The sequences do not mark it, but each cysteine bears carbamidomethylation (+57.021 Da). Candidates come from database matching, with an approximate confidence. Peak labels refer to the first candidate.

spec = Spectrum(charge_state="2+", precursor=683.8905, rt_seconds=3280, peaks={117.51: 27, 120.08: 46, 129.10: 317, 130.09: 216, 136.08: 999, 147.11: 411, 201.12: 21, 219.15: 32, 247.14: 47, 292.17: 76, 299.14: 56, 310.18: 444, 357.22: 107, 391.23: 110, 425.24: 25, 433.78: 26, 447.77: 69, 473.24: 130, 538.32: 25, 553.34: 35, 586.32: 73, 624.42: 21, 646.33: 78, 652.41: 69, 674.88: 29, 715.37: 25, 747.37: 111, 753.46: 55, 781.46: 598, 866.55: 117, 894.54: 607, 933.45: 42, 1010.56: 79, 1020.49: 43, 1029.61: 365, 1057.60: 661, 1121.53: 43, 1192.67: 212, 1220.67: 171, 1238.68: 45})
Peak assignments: 147.11 = y1 +K | 310.18 = y2 +Y | 473.24 = y3 +Y | 586.32 = y4 +L | 715.37 = y5 +E | 1010.56 = y8 +PVV | 201.12 = b2 +LS | 357.22 = b3 +R | 553.34 = b5 +PV | 652.41 = b6 +V | 781.46 = b7 +E | 391.23 = b7^2+ | 894.54 = b8 +L | 447.77 = b8^2+ | 1057.60 = b9 +Y | 1220.67 = b10 +Y | 129.10 = y1-18 | 130.09 = y1-17 | 292.17 = y2-18 | 624.42 = a6 | 753.46 = a7 | 866.55 = a8 | 1029.61 = a9 | 1192.67 = a10 | 674.88 = prec-18^2+ | 425.24 = internal PVVE | 538.32 = internal PVVEL | 136.08 = Y immonium
Best hit: LSRPVVELYYK
Estimated probability: 0.99
Modified residues: none
Elemental formula: C65H103N15O17
Monoisotopic mass: 1365.7656 Da
Error: +0.6 ppm
Matched intensity: 91%
Bonds covered: 8 of 10
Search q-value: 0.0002
Precursor neutral mass: 1365.766 Da
Residues the ladder does not order: L1-S2, P4-V5
Another precursor seems to contribute: VFTSWTGGGAAASR/2 at m/z 684.34, with 247.14 = b2 | 646.33 = y8 | 747.37 = y9 | 933.45 = y10 | 1020.49 = y11 | 1121.53 = y12

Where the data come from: The protein sample was treated with trypsin for digestion. For these measurements the instrument was Orbitrap Exploris 480 and fragmentation was done by HCD.